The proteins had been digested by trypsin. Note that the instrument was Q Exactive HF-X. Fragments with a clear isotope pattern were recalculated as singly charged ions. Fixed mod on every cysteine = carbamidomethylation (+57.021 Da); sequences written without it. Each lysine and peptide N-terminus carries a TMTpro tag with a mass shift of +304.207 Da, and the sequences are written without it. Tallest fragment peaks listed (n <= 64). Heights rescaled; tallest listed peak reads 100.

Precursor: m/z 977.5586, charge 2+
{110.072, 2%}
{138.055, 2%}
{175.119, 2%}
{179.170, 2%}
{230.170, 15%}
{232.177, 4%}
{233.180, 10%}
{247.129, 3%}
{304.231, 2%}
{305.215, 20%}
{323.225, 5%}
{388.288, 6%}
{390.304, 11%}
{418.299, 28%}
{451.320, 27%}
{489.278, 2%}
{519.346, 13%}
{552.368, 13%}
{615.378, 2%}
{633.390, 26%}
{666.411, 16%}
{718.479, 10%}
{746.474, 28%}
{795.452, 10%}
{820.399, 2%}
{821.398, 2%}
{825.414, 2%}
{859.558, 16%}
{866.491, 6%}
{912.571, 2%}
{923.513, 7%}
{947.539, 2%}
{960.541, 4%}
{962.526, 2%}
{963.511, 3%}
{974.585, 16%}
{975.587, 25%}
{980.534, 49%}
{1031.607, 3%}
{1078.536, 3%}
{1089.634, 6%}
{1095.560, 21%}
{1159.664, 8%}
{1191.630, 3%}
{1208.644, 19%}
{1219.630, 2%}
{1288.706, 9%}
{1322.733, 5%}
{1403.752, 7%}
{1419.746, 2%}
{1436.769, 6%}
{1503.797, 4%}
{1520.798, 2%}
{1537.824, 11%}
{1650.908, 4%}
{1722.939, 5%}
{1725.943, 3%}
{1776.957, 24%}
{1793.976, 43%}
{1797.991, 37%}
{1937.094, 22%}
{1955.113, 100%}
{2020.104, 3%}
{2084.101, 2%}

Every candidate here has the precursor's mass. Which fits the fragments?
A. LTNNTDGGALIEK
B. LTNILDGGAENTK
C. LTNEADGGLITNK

B fits best. Matches (b and y ions) = 6 for A, 19 for B and 7 for C.

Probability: 0.99
Matched peaks: [(451.32, "y1"), (552.37, "y2"), (666.41, "y3"), (795.45, "y4"), (866.49, "y5"), (923.51, "y6"), (980.53, "y7"), (1095.56, "y8"), (1208.64, "y9"), (418.30, "b1"), (519.35, "b2"), (633.39, "b3"), (746.47, "b4"), (859.56, "b5"), (974.59, "b6"), (1031.61, "b7"), (1159.66, "b9"), (1288.71, "b10"), (1503.80, "b12"), (962.53, "y7-H2O"), (963.51, "y7-NH3"), (1078.54, "y8-NH3"), (615.38, "b3-H2O"), (390.30, "a1"), (718.48, "a4"), (305.22, "intact tag")]